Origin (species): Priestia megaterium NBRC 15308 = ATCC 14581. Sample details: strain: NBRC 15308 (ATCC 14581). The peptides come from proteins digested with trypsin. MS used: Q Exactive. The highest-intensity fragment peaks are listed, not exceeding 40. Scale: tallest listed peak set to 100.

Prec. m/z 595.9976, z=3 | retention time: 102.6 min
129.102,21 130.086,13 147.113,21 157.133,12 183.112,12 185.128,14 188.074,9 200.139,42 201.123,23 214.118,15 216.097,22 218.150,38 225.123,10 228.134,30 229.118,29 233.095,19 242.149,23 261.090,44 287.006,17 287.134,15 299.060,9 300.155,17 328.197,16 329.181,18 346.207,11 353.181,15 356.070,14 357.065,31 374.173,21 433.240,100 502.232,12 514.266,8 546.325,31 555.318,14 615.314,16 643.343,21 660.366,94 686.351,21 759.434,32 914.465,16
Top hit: MELQLALDLVNISQAK
Probability: 0.99
Modified residues: none; Precursor mass error: +0.2 ppm; Cleavages seen: 13 of 15; Source protein: 3-hexulose-6-phosphate synthase (hxlA, A0A0B6A5I4); Taxon: Priestia megaterium; Neutral mass: 1784.971 Da
Assignments: y4 = 433.24, y6 = 660.37, b2 = 261.09, y2-H2O = 200.14, y2 = 218.15, y7 = 759.43, y5 = 546.33, int. NI = 228.13, int. LD = 229.12, int. LQ = 242.15, y2-NH3 = 201.12, int. SQ = 216.10, b3 = 374.17, y1-H2O = 129.10, y6-NH3 = 643.34, y1 = 147.11, b6 = 686.35, a2 = 233.10, y3-NH3 = 329.18, int. ALD = 300.16, b8 = 914.47, b5 = 615.31, y3-H2O = 328.20, int. SQA = 287.13, int. VN = 214.12, int. LA = 185.13, y1-NH3 = 130.09, b4 = 502.23, int. LA-CO = 157.13, y3 = 346.21